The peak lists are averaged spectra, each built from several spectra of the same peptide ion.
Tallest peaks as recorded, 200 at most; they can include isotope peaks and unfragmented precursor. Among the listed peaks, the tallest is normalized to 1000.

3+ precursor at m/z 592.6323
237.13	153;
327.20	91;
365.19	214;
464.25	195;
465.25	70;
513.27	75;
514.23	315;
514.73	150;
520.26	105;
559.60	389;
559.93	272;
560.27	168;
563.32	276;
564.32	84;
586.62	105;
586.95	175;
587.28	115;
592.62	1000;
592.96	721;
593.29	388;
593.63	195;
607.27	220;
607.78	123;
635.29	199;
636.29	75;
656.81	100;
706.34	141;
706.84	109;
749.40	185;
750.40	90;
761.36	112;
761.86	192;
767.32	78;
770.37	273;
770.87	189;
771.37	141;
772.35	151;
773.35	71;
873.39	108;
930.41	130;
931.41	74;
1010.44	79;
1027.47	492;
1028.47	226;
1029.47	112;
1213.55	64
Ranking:
1. VHQVVWPGTHDSATNK: confident
Modified residues: none | Intensity explained: 99% | Residues the ladder does not order: S12-K16
Fragment ions: 237.13 = b2, 327.20 = internal QVV, 365.19 = b3, 464.25 = b4, 465.25 = b4+i, 513.27 = internal QVVW, 514.23 = y10^2, 514.73 = y10^2+i, 520.26 = y5, 559.60 = y15^3, 559.93 = y15^3+i, 560.27 = y15^3+2i, 563.32 = b5, 564.32 = b5+i, 586.62 = prec-18^3, 586.95 = prec-17^3, 587.28 = prec-17^3+i, 592.62 = prec^3, 592.96 = prec^3+i, 593.29 = prec^3+2i, 593.63 = prec^3+3i, 607.27 = y11^2, 607.78 = y11^2+i, 635.29 = y6, 636.29 = y6+i, 656.81 = y12^2, 706.34 = y13^2, 706.84 = y13^2+i, 749.40 = b6, 750.40 = b6+i, 761.36 = y14-18^2, 761.86 = y14-17^2, 770.37 = y14^2, 770.87 = y14^2+i, 771.37 = y14^2+2i, 772.35 = y7, 773.35 = y7+i, 873.39 = y8, 930.41 = y9, 931.41 = y9+i, 1010.44 = y10-17, 1027.47 = y10, 1028.47 = y10+i, 1029.47 = y10+2i, 1213.55 = y11

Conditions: The material is from Zea mays. Fragmentation was done with CID.